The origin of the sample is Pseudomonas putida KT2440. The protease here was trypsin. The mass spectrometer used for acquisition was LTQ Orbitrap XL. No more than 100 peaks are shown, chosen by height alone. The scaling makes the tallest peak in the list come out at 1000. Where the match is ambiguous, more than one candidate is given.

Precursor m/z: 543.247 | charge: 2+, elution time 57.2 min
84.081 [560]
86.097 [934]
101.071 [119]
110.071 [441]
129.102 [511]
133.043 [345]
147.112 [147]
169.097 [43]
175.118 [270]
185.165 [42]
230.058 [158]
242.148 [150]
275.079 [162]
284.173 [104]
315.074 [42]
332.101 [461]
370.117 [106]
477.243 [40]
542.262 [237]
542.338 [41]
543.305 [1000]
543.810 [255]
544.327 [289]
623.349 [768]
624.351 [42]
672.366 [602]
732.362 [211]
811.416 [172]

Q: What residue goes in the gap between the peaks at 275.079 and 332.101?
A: The interval measures 57.022 and matches glycine (G), residue mass 57.021.

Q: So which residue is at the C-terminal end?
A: Lysine [K].

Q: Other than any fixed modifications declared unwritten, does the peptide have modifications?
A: Yes - carbamidomethylation on C1.

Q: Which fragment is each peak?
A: 147.112 -> y1 | 284.173 -> y2 | 623.349 -> y5 | 811.416 -> y7 | 275.079 -> b2 | 332.101 -> b3 | 129.102 -> y1-H2O | 315.074 -> b3-NH3 | 133.043 -> a1 | 477.243 -> internal-PELH | 84.081 -> imm. K-NH3 | 86.097 -> imm. L/I | 110.071 -> imm. H | 624.351 -> y5 isotope

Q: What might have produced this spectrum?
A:
1) C(cam)NGMPELHK (prob. 99%)